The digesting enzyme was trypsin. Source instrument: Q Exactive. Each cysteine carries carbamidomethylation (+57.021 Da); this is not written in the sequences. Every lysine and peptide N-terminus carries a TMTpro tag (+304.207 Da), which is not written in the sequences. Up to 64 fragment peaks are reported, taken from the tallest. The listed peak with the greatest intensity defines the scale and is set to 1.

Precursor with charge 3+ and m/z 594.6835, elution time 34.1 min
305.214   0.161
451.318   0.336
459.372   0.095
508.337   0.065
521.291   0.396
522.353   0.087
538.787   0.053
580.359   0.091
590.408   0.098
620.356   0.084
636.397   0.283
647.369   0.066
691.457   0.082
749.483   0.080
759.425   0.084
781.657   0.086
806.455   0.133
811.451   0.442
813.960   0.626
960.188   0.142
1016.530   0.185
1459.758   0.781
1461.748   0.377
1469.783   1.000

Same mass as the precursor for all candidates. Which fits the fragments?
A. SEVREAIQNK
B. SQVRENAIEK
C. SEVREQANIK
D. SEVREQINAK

It's D: SEVREQINAK.

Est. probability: 0.99
Annotation: [(305.214, "intact tag"), (451.318, "y1"), (521.291, "b2"), (522.353, "y2"), (620.356, "b3"), (636.397, "y3"), (749.483, "y4"), (759.425, "b4-NH3"), (1016.530, "b6-NH3")]